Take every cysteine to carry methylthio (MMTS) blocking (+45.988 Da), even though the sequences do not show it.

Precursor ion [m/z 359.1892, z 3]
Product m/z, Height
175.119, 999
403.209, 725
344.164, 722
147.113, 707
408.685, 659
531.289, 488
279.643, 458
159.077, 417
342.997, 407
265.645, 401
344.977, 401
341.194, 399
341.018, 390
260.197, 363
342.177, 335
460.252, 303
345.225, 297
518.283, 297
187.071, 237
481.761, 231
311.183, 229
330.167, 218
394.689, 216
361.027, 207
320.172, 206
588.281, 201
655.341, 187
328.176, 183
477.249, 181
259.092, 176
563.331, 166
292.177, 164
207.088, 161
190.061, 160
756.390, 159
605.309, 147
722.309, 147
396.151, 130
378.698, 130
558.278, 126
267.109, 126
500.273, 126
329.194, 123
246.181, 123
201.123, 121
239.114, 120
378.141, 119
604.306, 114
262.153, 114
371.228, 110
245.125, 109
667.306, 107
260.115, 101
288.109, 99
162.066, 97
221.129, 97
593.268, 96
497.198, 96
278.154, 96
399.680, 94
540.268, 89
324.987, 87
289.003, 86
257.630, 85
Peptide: VELSEEELK, probability 0.90
Calculated monoisotopic mass: 1074.5445 Da | Precursor error: +1.2 ppm | Matched intensity: 13% | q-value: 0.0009
Ion assignments: 147.113 (y1), 201.123 (a2), 260.197 (y2), 371.228 (y3-18), 500.273 (y4-18), 518.283 (y4), 540.268 (b5-18), 558.278 (b5)

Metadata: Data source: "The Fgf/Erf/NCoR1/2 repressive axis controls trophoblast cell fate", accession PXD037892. The biological source of the sample is Mus musculus. Anti-FLAG M2 co-immunoprecipitation from nuclear extracts of Tbl1x-3xFlag trophoblast stem cells; on-bead trypsin/LysC digestion; nano RSLC coupled to Orbitrap Fusion Lumos or Q Exactive HF. Sample conditions: strain: TSGFP trophoblast stem cell line; material: trophoblast stem cells; genotype: Tbl1x-3xFlag overexpression; treatment: PD0325901; dose: 3 µM; extract: anti-FLAG co-immunoprecipitation of nuclear extract, on-bead digest; method: Orbitrap Fusion Lumos. The sample was digested using trypsin. The fragmentation method was HCD.